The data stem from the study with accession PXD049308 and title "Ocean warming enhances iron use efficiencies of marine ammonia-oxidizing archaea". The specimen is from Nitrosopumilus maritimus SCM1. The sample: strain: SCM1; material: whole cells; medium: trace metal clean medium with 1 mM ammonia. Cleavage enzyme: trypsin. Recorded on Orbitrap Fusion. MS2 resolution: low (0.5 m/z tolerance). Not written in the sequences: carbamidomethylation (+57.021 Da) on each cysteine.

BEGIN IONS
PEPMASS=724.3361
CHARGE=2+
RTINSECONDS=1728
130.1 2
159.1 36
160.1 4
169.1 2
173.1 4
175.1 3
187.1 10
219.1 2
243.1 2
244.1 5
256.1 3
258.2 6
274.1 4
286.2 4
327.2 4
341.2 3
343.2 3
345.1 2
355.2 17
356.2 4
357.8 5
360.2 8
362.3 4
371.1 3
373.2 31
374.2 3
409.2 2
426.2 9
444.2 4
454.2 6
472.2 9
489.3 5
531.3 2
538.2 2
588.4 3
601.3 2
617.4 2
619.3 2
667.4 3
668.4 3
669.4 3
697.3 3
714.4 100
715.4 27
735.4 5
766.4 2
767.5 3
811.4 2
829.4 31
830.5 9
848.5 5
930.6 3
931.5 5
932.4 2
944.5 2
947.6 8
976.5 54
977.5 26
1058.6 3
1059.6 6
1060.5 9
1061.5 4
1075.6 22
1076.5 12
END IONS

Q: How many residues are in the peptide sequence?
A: 12 amino acid residues.

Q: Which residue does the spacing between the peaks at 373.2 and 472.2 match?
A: Here the gap is 99.0, a match for valine (V) with its residue mass of 99.1.

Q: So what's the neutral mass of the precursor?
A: Neutral mass = 2 × (m/z − 1.00728) = 1446.658 Da.

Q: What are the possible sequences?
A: EGWVFDPQEGQR (confidence 99%)

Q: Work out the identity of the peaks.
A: b2-H2O (169.1); y1 (175.1); b2 (187.1); y2-NH3 (286.2); y3-NH3 (343.2); a3 (345.1); b3-H2O (355.2); y6 2+ (357.8); y3 (360.2); b3 (373.2); b3 M+1 (374.2); a4 (444.2); b4-H2O (454.2); b4 (472.2); y4 (489.3); b5-H2O (601.3); y5 (617.4); b5 (619.3); y6-NH3 (697.3); y6 (714.4); y7-H2O (811.4); y7 (829.4); y7 M+1 (830.5); a8 (931.5); y8 (976.5); y8 M+1 (977.5); y9-NH3 (1058.6); a9 (1060.5); y9 (1075.6); y9 M+1 (1076.5)

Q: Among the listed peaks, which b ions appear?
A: b2, b3, b4 and b5.

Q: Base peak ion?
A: That's y6 at m/z 714.4, in other words the last 6 residues (PQEGQR), charge 1+.

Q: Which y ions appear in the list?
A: y1, y3, y4, y5, y6, y7, y8 and y9.